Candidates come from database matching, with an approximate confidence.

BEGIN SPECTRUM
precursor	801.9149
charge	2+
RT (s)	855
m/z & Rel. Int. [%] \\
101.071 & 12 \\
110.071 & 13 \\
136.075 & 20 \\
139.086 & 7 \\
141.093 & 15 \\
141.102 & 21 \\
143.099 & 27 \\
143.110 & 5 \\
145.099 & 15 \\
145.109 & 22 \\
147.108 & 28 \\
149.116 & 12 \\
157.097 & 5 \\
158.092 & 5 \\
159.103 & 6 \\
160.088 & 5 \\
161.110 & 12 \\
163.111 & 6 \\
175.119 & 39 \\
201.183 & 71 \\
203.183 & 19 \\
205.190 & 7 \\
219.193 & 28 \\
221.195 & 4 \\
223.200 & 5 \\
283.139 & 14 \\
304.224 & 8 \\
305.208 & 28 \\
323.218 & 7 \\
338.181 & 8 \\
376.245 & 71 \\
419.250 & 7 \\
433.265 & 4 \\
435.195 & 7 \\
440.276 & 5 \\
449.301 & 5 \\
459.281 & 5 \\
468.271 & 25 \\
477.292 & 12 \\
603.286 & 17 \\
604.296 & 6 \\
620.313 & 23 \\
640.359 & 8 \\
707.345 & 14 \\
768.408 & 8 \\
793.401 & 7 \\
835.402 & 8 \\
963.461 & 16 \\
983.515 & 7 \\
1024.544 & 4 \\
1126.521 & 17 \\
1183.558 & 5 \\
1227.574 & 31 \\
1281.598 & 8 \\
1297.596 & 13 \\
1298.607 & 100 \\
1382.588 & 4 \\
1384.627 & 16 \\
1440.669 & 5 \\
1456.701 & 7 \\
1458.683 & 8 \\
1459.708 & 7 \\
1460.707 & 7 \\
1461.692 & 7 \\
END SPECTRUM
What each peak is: {"175.119": "y1", "338.181": "y2", "620.313": "y5", "707.345": "y6", "835.402": "y7", "963.461": "y8", "1126.521": "y9", "1227.574": "y10", "376.245": "b1", "477.292": "b2", "640.359": "b3", "768.408": "b4", "983.515": "b6", "158.092": "y1-NH3", "435.195": "y3-NH3", "603.286": "y5-NH3", "459.281": "b2-H2O", "449.301": "a2", "793.401": "prec-NH3++", "283.139": "internal PAN", "101.071": "immonium Q", "136.075": "immonium Y"}
First choice: [iTRAQ8plex]-ATYQQSPANYR - 90%
Molecular formula: C63[13C]7H107N20[15N]O22 | Calculated mass: 1601.8105 Da | Precursor error: +3.0 ppm | Share of listed intensity explained: 37% | Backbone bonds with an ion: 8 of 10 | Neutral mass: 1601.815 Da | Residues whose order the peaks leave open: P7-N9

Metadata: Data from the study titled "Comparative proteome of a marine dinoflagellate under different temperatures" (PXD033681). The sample was obtained from Prorocentrum donghaiense. The study asks how temperature changes the proteome of the marine dinoflagellate Prorocentrum donghaiense. Cultures were acclimated semi-continuously at 19, 22, 25 and 28 °C, and two biological replicates per temperature were combined in one iTRAQ 8-plex set that was fractionated before LC-MS/MS. Experimental condition: material: cells; medium: K medium in filtered seawater (30 psu); itraq mix: 19, 22, 25 and 28 °C, two biological replicates each. Protease used: trypsin. Fragmentation by HCD; spectra measured on Q Exactive.